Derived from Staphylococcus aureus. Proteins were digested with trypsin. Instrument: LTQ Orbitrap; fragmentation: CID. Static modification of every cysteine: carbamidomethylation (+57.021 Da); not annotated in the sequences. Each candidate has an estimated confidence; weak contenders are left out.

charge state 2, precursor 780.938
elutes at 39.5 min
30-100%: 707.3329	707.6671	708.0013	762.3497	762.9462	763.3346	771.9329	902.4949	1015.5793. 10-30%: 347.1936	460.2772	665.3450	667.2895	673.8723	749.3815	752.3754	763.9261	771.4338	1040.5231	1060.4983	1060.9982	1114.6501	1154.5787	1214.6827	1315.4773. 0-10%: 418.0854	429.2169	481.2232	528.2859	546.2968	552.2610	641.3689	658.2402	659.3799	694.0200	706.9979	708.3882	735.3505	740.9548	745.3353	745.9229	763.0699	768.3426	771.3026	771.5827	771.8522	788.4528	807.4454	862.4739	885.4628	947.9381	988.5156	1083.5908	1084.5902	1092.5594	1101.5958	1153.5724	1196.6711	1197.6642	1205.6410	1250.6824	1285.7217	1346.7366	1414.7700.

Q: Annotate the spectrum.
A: 347.1936: y3 +AEK | 460.2772: y4 +L | 788.4528: y7 +NTL | 902.4949: y8 +N | 1015.5793: y9 +L | 1114.6501: y10 +V | 1346.7366: y12 +TM | 673.8723: y12^2 | 546.2968: b5 | 659.3799: b6 +L | 988.5156: b9 +NNT | 1101.5958: b10 +L | 1214.6827: b11 +L | 1285.7217: b12 +A | 1414.7700: b13 +E | 771.4338: y7-NH3 | 885.4628: y8-NH3 | 429.2169: b4-H2O | 528.2859: b5-H2O | 641.3689: b6-H2O | 1083.5908: b10-H2O | 1196.6711: b11-H2O | 1197.6642: b11-NH3 | 771.9329: precursor-H2O^2 | 1084.5902: b10-H2O+i

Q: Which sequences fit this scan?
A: TITMVLNNTLLAEK (near certain, 99%)

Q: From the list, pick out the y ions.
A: y3, y4, y7, y8, y9, y10 and y12.